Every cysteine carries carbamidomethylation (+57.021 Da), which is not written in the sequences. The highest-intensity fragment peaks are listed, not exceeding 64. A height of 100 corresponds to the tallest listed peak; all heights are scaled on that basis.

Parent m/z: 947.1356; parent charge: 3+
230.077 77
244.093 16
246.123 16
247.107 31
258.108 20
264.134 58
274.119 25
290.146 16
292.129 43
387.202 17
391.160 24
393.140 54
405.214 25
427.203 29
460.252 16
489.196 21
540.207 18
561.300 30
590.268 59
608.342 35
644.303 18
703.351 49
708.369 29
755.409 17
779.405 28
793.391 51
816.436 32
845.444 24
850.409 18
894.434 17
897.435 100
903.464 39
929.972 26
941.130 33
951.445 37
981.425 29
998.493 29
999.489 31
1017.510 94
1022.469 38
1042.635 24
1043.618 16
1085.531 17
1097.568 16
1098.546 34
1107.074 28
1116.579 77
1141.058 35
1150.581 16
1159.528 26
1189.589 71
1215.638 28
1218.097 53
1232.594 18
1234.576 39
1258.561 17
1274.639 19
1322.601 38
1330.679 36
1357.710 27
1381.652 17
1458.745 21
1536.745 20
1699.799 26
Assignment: DNYFSPKEPGVFQDVVNSLLYHDR
How sure: probable
Chemical formula: C129H187N33O40
Calculated monoisotopic mass: 2838.3613 Da
Precursor mass error: +8.3 ppm
Backbone bonds with an ion: 17 of 23
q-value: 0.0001
From protein: Alpha-1,4 glucan phosphorylase (NEMVEDRAFT_v1g246875, A7SR65)
Position in protein: 699-722
Species: Nematostella vectensis
Measured neutral mass: 2838.385 Da
Fragment annotation:
1017.510	y8
230.077	b2
1116.579	y9
590.268	y4
393.140	b3
703.351	y5
1234.576	b11
903.464	y7
1330.679	y11
608.342	internal PKEPGV
1098.546	y19-NH3++
941.130	parent-H2O+++
816.436	y6
999.489	y8-H2O
981.425	b8
427.203	y3
1107.074	y19++
1215.638	y10
929.972	y16++
391.160	internal FQD
1458.745	y12
540.207	b4
644.303	internal PGVFQD
1381.652	b12
460.252	internal FSPK
244.093	internal QD
290.146	y2
1150.581	y20++

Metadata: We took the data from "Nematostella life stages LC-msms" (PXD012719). The sample was sourced from Nematostella vectensis. Proteins were proteolysed with trypsin. MS instrument: Q Exactive | fragmentation: HCD.